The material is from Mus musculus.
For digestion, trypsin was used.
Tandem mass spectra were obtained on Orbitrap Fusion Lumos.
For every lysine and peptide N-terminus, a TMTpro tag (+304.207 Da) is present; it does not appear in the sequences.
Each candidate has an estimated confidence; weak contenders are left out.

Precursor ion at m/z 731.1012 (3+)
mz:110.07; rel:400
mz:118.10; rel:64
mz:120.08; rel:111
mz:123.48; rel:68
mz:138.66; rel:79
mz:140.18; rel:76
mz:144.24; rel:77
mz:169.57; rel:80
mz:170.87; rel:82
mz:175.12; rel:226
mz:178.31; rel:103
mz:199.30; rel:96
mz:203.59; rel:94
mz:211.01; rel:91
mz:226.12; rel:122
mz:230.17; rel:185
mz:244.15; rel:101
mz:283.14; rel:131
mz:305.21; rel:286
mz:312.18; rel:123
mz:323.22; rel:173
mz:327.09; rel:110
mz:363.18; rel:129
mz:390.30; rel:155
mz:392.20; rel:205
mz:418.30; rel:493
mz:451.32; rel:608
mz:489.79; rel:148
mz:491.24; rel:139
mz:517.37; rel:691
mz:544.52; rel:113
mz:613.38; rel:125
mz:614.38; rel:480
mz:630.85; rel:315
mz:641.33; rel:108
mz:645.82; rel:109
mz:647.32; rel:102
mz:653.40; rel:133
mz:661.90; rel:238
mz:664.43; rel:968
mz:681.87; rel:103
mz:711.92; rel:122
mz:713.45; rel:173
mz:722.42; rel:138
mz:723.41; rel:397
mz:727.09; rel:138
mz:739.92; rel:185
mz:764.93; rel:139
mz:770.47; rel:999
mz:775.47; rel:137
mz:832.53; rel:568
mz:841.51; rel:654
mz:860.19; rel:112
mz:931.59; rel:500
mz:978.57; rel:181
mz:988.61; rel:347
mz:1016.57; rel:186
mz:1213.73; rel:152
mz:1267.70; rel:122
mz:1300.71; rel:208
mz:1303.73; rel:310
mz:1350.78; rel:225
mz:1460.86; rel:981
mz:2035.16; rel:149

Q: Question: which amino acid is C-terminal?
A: Residue: lysine (K).

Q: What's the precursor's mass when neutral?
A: First m/z − 1.00728, then × 3: 2190.282 Da.

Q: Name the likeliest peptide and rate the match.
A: LVFPAVGPQHAGVYK
Match probability: 99%

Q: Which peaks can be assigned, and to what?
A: 110.07 [immonium H], 120.08 [immonium F], 226.12 [int PQ], 283.14 [int GPQ], 305.21 [cleaved tag], 363.18 [int PQH], 390.30 [a1], 418.30 [b1], 451.32 [y1], 489.79 [y6++], 491.24 [int PQHAG], 517.37 [b2], 614.38 [y2], 630.85 [y9++], 664.43 [b3], 713.45 [y3], 739.92 [b12++], 770.47 [y4], 832.53 [b5], 841.51 [y5], 931.59 [b6], 978.57 [y6], 988.61 [b7], 1213.73 [b9], 1350.78 [b10]

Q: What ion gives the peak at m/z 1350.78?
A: The identity of the m/z 1350.78 peak is b10: the first 10 residues (LVFPAVGPQH), charge 1+.

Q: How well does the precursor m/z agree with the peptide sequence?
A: The theoretical m/z is 731.1010, which gives an error of +0.3 ppm.